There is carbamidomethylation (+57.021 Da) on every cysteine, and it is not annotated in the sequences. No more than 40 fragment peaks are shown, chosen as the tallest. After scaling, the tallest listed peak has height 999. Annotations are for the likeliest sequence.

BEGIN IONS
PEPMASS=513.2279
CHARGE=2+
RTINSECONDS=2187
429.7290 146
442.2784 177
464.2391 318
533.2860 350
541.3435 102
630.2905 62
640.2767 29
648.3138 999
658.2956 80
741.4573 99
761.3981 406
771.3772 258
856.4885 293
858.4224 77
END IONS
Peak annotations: {"y4": 533.2860, "y5": 648.3138, "y6": 761.3981, "y7++": 429.7290, "y5-H2O": 630.2905, "b6-H3PO4": 640.2767, "prec-H3PO4++": 464.2391}
Suggested sequence: S(+79.97)PLDNMIR
Estimated confidence: almost certain, 99%
PTMs: phosphorylation on S1
Calculated monoisotopic mass: 1024.4413 Da
Error: -0.0 ppm
Matched intensity: 68%
Bonds covered: 4 of 7
Order not shown by the fragments: N5-R8

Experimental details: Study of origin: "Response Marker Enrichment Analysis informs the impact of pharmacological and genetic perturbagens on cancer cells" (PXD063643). Sample: Homo sapiens. The sample: strain: P31/FUJ; material: acute myeloid leukaemia cell line cells; health: acute myeloid leukaemia; extract: phosphopeptide enrichment (TiO2). Digest: trypsin. Spectrometer: Q Exactive.